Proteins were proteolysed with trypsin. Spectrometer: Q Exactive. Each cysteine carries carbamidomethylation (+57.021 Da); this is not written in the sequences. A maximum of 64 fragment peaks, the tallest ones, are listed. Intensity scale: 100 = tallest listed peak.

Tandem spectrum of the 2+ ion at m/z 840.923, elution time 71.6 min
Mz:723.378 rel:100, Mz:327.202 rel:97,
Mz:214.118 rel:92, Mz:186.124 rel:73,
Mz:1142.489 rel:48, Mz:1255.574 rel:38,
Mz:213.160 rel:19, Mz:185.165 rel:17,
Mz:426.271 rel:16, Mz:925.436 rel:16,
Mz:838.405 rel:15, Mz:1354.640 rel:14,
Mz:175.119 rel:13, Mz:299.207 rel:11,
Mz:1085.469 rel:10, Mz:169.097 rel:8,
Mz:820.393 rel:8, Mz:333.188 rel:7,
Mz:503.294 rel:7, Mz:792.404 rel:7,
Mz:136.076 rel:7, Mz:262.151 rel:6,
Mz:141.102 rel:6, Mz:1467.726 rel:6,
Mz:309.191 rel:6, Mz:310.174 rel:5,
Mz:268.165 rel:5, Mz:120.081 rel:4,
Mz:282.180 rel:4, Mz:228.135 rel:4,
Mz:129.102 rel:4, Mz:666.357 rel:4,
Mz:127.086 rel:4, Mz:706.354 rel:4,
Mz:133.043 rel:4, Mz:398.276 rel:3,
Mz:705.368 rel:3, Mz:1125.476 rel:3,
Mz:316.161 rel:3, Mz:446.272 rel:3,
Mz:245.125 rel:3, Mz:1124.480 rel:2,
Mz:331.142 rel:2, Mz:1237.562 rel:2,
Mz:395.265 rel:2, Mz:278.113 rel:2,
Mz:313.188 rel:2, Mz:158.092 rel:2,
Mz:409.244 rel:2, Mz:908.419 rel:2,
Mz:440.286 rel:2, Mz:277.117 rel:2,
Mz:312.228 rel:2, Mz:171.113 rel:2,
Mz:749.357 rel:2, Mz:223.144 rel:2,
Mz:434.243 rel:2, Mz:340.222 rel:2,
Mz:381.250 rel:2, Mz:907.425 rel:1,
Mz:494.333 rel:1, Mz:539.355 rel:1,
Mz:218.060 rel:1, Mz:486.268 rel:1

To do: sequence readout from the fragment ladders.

Neutral mass 1679.831 Da (precursor m/z 840.923, 2+).

y series from the C-terminal end, starting value H2O + H+ (19.018):
y1 175.119: +156.101 = R
y2 262.151: +87.032 = S
y3 333.188: +71.037 = A
y4 446.272: +113.084 = L/I
y5 503.294: +57.022 = G
y6 666.357: +163.063 = Y
y7 723.378: +57.021 = G
y8 838.405: +115.027 = a gap consistent with D
y9 925.436: +87.031 = S
y10 1085.469: +160.033 = C(+57.02)
y11 1142.489: +57.020 = G
y12 1255.574: +113.085 = L/I
y13 1354.640: +99.066 = V
y14 1467.726: +113.086 = L/I
Going from the last y ion to the whole peptide (MH+): 213.11 = tentatively G + R, or N + V, order unknown

b ladder, read from the N-terminal end, beginning with a proton (1.007):
b2 214.118: +213.111 = tentatively G + R, or N + V, order unknown
b3 327.202: +113.084 = L/I
b4 426.271: +99.069 = V
b5 539.355: +113.084 = L/I

That gives (213.111 Da)LVLGCS(115.027 Da)GYGLASR; these steps do not settle the rest. Each L may be isoleucine.

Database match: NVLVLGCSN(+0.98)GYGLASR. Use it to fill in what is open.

NV accounts for the 213.111 gap (calc. 213.111).
N(+0.98) accounts for the 115.027 gap (calc. 115.027).
Calculated mass 1679.830 Da; observed 1679.831 Da.

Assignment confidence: confident, 99%
Interpreted peaks: 133.04 C(cam) immonium, 136.08 Y immonium, 158.09 y1-NH3, 171.11 internal-LG, 175.12 y1, 185.17 internal-VL-CO, 186.12 a2, 213.16 internal-VL, 214.12 b2, 218.06 internal-GC, 245.13 y2-NH3, 262.15 y2, 278.11 internal-GYG, 299.21 a3, 309.19 b3-H2O, 310.17 b3-NH3, 312.23 internal-VLV, 316.16 y3-NH3, 327.20 b3, 331.14 internal-LGC, 333.19 y3, 398.28 a4, 409.24 b4-NH3, 426.27 b4, 446.27 y4, 486.27 y5-NH3, 503.29 y5, 539.36 b5, 666.36 y6, 705.37 y7-H2O, 706.35 y7-NH3, 723.38 y7, 820.39 y8-H2O, 838.41 y8, 907.43 y9-H2O, 908.42 y9-NH3, 925.44 y9, 1085.47 y10, 1124.48 y11-H2O, 1125.48 y11-H2O iso1, 1142.49 y11, 1237.56 y12-H2O, 1255.57 y12, 1354.64 y13, 1467.73 y14